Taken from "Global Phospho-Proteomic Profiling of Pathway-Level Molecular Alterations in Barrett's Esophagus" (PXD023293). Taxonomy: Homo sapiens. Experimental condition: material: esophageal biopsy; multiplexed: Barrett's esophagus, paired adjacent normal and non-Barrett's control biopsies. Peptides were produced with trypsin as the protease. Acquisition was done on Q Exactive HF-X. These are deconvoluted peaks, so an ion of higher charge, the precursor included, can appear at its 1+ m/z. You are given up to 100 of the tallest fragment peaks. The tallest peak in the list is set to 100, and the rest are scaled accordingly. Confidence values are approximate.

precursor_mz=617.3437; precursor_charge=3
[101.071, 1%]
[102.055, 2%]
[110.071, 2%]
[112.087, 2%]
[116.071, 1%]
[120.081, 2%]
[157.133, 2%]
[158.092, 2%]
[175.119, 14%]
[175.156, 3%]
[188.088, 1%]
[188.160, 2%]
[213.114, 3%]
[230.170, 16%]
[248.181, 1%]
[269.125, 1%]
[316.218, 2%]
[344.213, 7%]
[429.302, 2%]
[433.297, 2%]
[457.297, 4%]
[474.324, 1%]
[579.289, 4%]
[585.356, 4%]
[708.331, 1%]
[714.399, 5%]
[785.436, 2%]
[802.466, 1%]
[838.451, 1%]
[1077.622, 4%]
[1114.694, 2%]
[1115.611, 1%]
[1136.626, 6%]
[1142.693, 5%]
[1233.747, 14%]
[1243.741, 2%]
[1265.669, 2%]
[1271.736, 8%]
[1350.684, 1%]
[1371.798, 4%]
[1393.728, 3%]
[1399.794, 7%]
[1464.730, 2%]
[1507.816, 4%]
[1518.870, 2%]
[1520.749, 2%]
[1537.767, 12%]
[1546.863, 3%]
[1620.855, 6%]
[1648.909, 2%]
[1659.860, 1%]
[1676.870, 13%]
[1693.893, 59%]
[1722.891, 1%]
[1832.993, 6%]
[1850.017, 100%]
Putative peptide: (tmt)-NLQEAK(tmt)EQFER
Reliability: 0.99
Mods: a TMT 6/10/11-plex tag on the N-terminus and a TMT 6/10/11-plex tag on K6 | Molecular formula: C75[13C]8H134N20[15N]2O25 | Calculated monoisotopic mass: 1849.0100 Da | Backbone bonds with an ion: 10 of 10 | From protein: Keratin, type I cytoskeletal 20 (KRT20, P35900) | Protein positions: 253-263 | Residues the ladder does not order: none
Peak identities: 1850.02: prec | 230.17: tag ion | 175.12: y1 | 1271.74: b7 | 344.21: b1 | 1399.79: b8 | 1136.63: y7 | 1142.69: b6 | 714.40: b4 | 1371.80: a8 | 457.30: b2 | 579.29: y4 | 585.36: b3 | 1546.86: b9 | 1393.73: y9 | 120.08: F immonium | 1518.87: a9 | 1243.74: a7 | 429.30: a2 | 102.06: E immonium | 785.44: b5 | 158.09: y1-NH3 | 316.22: a1 | 1114.69: a6 | 1265.67: y8 | 112.09: R-NH3 immonium | 838.45: b10²⁺ | 708.33: y5 | 101.07: Q immonium